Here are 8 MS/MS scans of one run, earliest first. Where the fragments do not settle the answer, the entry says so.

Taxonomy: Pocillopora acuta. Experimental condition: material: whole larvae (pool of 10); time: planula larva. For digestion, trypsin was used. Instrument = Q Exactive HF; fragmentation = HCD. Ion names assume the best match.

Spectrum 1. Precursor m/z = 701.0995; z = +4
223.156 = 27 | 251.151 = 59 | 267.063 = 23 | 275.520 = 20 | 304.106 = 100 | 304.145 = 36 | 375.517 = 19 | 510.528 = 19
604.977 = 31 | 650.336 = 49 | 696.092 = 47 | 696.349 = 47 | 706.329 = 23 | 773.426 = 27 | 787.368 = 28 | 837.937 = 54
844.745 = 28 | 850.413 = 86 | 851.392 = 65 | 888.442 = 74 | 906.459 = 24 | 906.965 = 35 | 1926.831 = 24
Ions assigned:
773.426	y(6)
837.937	y(13)++
906.459	y(14)++ +H
650.336	y(15)+++ +H
850.413	y(20)+++
251.151	b(2) +HL
851.392	b(7)
223.156	a(2)
696.092	parent-H2O++++
696.349	parent-NH3++++
906.965	y(14)++ 13C
Peptide: HLEEQVDHHEKEIQHHEEAIRR at M+2, probability 0.60

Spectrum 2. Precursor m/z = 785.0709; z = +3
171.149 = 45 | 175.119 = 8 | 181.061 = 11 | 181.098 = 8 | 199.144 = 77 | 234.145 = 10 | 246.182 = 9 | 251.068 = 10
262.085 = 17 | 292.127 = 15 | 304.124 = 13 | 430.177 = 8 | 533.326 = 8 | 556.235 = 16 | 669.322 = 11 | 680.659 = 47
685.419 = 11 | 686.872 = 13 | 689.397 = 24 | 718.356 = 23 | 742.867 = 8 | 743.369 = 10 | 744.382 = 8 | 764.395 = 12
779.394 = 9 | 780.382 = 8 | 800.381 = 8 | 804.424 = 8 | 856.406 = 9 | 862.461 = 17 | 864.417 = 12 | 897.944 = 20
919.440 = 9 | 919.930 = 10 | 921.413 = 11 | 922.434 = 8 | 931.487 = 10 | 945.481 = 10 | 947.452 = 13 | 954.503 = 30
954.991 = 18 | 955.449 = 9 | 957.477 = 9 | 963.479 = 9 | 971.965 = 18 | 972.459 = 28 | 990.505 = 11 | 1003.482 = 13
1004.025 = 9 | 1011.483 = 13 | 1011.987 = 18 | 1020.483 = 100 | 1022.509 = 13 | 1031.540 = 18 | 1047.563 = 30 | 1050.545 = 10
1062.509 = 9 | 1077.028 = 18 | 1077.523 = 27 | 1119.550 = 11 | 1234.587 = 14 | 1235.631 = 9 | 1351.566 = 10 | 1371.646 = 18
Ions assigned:
246.182	y(2) +VK
689.397	y(6)
804.424	y(7) +D
990.505	y(9) +SV
1119.550	y(10) +E
1234.587	y(11) +D
1371.646	y(12) +H
742.867	y(13)++ +I
800.381	y(14)++ +D
864.417	y(15)++ +Q
971.965	y(17)++ +SQ
1020.483	y(18)++ +P
680.659	y(18)+++
1077.028	y(19)++ +L
718.356	y(19)+++
199.144	b(2) +VV
919.440	y(16)-H2O++
919.930	y(16)-NH3++
1011.483	y(18)-H2O++
1011.987	y(18)-NH3++
171.149	a(2)
556.235	internal PSQQD
669.322	internal PSQQDI
743.369	y(13)++ 13C
972.459	y(17)++ 13C
1077.523	y(19)++ 13C
Peptide: VVLPSQQDIHDESVDSRAEVK at M+2, probability 0.99
Molecular formula: C99H163N29O37
Bond coverage: 13 of 20
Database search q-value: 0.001
Order not shown by the fragments: S5-Q6, S13-V14, S16-E19, V20-K21

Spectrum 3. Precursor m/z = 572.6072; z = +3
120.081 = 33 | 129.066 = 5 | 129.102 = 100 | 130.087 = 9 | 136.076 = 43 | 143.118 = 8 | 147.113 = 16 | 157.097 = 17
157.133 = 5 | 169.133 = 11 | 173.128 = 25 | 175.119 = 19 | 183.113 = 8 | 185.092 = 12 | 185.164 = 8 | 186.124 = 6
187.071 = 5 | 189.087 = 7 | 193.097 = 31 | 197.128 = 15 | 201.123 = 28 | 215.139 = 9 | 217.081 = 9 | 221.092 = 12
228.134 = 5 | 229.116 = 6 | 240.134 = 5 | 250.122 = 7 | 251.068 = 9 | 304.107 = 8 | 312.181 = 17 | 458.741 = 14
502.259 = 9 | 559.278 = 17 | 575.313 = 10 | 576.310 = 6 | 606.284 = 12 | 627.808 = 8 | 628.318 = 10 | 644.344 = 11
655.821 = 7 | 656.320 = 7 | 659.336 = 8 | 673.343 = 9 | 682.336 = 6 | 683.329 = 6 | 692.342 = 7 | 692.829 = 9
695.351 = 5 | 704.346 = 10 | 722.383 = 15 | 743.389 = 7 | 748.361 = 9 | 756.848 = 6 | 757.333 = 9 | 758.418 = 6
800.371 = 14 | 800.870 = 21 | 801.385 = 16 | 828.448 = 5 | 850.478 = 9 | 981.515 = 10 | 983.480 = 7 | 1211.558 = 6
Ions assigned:
175.119	y(1) +R
575.313	y(5)
722.383	y(6) +F
850.478	y(7) +K
981.515	y(8) +M
627.808	y(11)++ +SGE
756.848	y(13)++ +EE
800.371	y(14)++ +S
201.123	b(2) +LS
683.329	y(12)-H2O++
183.113	b(2)-H2O
173.128	a(2)
120.081	imm(F)
800.870	y(14)++ 13C
Peptide: LSEESGEMKFTEVAR at M+3, probability 0.90
Molecular formula: C72H117N19O27S
Bond coverage: 8 of 14
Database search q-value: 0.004
Order not shown by the fragments: S5-E7, T11-A14

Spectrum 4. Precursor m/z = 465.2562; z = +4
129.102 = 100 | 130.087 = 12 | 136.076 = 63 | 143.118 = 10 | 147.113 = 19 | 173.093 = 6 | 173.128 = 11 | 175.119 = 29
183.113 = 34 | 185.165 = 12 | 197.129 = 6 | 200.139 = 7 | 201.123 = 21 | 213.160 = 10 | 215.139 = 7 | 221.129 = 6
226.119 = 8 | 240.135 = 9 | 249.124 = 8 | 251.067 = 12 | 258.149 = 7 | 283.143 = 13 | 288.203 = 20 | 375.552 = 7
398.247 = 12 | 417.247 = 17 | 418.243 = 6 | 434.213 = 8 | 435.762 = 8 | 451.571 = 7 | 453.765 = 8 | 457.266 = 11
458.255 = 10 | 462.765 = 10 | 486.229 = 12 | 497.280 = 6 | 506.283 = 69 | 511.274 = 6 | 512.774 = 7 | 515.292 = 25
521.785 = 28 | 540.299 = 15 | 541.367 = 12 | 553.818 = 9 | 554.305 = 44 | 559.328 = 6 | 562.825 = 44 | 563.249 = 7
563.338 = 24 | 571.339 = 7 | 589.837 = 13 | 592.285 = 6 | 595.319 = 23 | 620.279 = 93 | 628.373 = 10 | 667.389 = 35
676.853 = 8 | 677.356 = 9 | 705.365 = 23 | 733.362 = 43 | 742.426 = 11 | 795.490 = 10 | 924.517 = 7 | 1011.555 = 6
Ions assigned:
175.119	y(1) +R
288.203	y(2) +L
417.247	y(3) +E
554.305	y(4) +H
667.389	y(5) +L
795.490	y(6) +K
398.247	y(6)++
924.517	y(7) +E
462.765	y(7)++
1011.555	y(8) +S
506.283	y(8)++
562.825	y(9)++ +L
375.552	y(9)+++
434.213	b(3) +NRY
620.279	b(5) +EG
733.362	b(6) +I
453.765	y(7)-H2O++
497.280	y(8)-H2O++
553.818	y(9)-H2O++
592.285	a(5)
705.365	a(6)
173.128	internal LS-CO
183.113	internal LS-H2O
201.123	internal LS
136.076	imm(Y)
Peptide: NRYEGILSEKLHELR at M+1, probability 0.99
Molecular formula: C81H133N25O25
Bond coverage: 11 of 14
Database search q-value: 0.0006
Order not shown by the fragments: N1-Y3, E4-G5

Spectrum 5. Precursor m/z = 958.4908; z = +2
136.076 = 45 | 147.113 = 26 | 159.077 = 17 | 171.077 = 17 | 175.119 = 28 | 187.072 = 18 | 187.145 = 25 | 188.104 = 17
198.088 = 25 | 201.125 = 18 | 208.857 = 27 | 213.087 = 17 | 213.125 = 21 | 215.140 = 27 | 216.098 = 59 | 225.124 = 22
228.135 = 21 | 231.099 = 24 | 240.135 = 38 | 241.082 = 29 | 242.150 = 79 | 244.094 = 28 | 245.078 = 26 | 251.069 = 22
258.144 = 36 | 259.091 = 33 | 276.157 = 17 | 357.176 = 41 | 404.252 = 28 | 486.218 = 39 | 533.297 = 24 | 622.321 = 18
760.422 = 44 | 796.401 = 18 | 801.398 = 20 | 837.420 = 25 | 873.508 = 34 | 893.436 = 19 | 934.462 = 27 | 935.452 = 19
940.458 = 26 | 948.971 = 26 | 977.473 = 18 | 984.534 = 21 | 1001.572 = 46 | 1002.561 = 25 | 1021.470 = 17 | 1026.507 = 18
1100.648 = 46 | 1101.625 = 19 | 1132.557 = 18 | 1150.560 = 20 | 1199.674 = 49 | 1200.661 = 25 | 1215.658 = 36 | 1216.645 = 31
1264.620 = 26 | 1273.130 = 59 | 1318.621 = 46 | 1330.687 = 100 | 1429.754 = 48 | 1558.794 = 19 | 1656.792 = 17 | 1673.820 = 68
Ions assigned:
147.113	y(1) +K
276.157	y(2) +E
404.252	y(3) +K
533.297	y(4) +E
760.422	y(6) +NL
873.508	y(7) +L
1001.572	y(8) +Q
1100.648	y(9) +V
1215.658	y(10) +D
1330.687	y(11) +D
1429.754	y(12) +V
1558.794	y(13) +E
1673.820	y(14) +D
837.420	y(14)++
242.150	b(2) +LQ
357.176	b(3) +D
486.218	b(4) +E
258.144	y(2)-H2O
984.534	y(8)-NH3
1656.792	y(14)-NH3
225.124	b(2)-NH3
948.971	parent-H2O++
216.098	internal QD-CO
228.135	internal VQ
244.094	internal QD
245.078	internal DE
Peptide: LQDEVDDVQLNLEKEK at M+1, probability 0.99
Molecular formula: C81H135N21O32
Bond coverage: 13 of 15
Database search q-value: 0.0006
Order not shown by the fragments: L1-Q2, N11-L12

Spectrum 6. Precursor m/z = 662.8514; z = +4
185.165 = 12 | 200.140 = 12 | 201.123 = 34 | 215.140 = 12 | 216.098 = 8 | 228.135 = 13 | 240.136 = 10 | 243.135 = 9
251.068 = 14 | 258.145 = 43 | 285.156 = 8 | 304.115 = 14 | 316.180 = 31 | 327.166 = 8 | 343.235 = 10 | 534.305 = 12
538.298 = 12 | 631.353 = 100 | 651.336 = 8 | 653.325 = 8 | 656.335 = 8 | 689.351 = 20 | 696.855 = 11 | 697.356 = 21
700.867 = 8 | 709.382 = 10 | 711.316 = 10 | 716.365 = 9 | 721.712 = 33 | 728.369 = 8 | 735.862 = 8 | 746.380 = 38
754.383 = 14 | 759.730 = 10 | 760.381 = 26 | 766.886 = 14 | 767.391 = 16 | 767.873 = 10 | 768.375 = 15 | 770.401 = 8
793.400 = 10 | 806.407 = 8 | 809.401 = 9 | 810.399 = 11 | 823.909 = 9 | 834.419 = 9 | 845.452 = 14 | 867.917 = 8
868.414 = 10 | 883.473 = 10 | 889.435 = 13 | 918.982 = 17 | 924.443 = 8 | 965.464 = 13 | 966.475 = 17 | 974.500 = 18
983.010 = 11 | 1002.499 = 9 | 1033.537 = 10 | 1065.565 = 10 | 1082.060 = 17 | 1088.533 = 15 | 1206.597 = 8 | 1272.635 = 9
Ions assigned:
534.305	y(5)
631.353	y(6) +P
316.180	y(6)++
746.380	y(7) +D
845.452	y(8) +V
974.500	y(9) +E
1088.533	y(10) +N
883.473	y(16)++
918.982	y(17)++ +A
983.010	y(18)++ +Q
1033.537	y(19)++ +T
689.351	y(19)+++
1082.060	y(20)++ +P
721.712	y(20)+++
759.730	y(21)+++ +N
201.123	b(2) +SL
258.145	b(3) +G
728.369	y(7)-H2O
240.136	b(3)-H2O
200.140	internal KA
228.135	internal LN
285.156	internal GLN
327.166	internal PTQ
Peptide: SLGLNPTQAEVHKALNEVDPSGSKR at M+1, probability 0.95
Molecular formula: C112H187N35O39
Bond coverage: 14 of 24
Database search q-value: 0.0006
Order not shown by the fragments: S1-L2, E10-L15, S21-R25

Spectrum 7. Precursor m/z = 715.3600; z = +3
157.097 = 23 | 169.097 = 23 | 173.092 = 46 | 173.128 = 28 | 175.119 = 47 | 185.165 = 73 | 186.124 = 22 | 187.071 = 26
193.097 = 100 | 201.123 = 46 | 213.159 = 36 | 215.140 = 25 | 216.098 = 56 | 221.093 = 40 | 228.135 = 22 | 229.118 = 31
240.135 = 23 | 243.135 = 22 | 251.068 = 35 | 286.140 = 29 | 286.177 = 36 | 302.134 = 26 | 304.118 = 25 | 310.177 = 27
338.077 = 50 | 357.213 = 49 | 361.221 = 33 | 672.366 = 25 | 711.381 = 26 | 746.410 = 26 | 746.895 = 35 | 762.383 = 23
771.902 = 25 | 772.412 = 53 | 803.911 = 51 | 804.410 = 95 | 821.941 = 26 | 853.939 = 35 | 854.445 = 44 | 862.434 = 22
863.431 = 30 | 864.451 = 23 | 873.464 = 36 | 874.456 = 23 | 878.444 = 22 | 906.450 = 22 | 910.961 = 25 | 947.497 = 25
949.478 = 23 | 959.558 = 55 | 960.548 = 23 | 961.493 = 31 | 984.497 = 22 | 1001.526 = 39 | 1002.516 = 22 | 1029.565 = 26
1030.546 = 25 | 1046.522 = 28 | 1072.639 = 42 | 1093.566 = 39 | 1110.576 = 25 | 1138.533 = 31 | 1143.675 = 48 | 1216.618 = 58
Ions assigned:
175.119	y(1) +R
361.221	y(3) +VS
864.451	y(7)
1093.566	y(9) +TQ
746.410	y(13)++
803.911	y(14)++ +D
221.093	b(2) +GY
672.366	y(6)-CH4SO
1029.565	y(9)-CH4SO
193.097	a(2)
804.410	y(14)++ 13C
Peptide: GYTNVDALDVTQKM[Oxidation]LDVSR at M+3, probability 0.65; GYTN[Deamidated]VDALDVTQKM[Oxidation]LDVSR at M+2, probability 0.20
The extra dalton could be deamidation or an isotope peak.

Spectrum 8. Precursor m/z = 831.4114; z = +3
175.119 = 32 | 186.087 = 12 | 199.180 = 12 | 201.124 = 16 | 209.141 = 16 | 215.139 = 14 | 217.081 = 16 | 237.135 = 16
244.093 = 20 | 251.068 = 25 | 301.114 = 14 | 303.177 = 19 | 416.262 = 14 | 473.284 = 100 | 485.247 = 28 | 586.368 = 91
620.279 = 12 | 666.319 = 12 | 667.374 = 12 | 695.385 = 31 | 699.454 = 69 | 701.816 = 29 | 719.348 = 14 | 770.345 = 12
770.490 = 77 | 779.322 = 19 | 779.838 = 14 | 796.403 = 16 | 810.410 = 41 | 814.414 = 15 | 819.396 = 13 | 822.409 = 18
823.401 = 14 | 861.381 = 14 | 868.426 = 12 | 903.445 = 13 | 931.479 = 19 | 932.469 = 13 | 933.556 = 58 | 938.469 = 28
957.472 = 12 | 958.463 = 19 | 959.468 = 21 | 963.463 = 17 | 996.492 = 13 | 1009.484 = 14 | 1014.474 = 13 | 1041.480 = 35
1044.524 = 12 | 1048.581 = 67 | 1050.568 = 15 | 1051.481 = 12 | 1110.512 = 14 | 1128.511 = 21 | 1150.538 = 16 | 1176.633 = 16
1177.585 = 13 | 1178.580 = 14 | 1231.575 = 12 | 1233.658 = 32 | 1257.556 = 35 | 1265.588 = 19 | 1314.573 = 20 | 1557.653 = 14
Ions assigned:
175.119	y(1) +R
303.177	y(2) +Q
416.262	y(3) +I
473.284	y(4) +G
586.368	y(5) +I
699.454	y(6) +I
770.490	y(7) +A
933.556	y(8) +Y
1048.581	y(9) +D
1176.633	y(10) +Q
1233.658	y(11) +G
485.247	b(5)
695.385	b(7) +PI
810.410	b(8) +D
938.469	b(9) +Q
1041.480	b(10) +C
1128.511	b(11) +S
1257.556	b(12) +E
1314.573	b(13) +G
1557.653	b(15) +QD
620.279	b(12)-H2O++
186.087	internal GQ
217.081	internal SE
244.093	internal DQ
301.114	internal GQD
Peptide: AGAERPIDQCSEGQDYAIIGIQR at M+2, probability 0.90